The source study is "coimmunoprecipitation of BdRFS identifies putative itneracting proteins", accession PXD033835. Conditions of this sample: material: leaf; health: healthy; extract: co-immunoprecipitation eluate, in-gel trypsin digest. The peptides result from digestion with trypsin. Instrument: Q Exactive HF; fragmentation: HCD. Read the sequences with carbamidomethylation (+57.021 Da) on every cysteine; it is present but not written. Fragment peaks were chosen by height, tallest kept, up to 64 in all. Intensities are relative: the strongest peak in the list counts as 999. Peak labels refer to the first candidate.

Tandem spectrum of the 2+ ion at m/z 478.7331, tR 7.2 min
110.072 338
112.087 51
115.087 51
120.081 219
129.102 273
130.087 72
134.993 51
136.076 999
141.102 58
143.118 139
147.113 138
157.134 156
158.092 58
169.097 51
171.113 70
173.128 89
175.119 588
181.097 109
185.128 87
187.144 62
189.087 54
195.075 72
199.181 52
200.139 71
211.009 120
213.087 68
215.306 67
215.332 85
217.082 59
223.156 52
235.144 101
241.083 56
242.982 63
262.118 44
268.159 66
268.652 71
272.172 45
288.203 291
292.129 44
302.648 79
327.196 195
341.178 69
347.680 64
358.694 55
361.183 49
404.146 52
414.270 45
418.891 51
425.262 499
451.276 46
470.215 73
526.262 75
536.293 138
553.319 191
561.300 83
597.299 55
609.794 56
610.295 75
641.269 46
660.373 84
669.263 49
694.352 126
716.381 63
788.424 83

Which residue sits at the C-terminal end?
R (arginine).

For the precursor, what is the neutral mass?
M = (m/z − 1.00728) × 2 = 955.452 Da.

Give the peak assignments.
y(1) = 175.119, y(2) = 288.203, y(3) = 425.262, y(4) = 553.319, y(5) = 716.381, y(5)^2 = 358.694, b(2) = 241.083, b(3) = 404.146, b(5) = 669.263, y(1)-NH3 = 158.092, y(4)-NH3 = 536.293, y(4)-NH3^2 = 268.652, a(2) = 213.087, a(5) = 641.269, prec-NH3^2 = 470.215, int YQ = 292.129, Imm-H = 110.072, Imm-R-NH3 = 112.087, Imm-Y = 136.076

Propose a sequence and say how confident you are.
1. [Gln->pyro-Glu]-QEYQHLR: high

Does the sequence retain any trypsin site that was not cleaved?
None were missed.